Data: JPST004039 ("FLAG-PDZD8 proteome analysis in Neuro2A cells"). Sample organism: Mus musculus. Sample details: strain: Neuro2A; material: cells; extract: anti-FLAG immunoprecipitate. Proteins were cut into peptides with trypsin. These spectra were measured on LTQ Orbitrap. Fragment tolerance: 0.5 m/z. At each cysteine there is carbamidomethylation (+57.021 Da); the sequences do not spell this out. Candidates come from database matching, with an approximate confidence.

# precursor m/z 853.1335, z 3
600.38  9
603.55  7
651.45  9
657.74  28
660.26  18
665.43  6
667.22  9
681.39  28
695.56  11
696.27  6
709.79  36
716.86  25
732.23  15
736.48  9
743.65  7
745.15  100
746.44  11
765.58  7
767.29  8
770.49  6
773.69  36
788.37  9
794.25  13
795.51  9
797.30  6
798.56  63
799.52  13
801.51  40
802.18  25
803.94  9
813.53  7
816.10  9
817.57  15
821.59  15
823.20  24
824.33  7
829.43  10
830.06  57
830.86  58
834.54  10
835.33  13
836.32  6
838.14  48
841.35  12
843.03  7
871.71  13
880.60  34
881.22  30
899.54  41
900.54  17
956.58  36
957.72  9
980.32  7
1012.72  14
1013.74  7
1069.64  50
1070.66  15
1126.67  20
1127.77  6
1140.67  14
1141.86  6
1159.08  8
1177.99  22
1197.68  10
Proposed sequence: unidentified
Observed mass: 2556.379 Da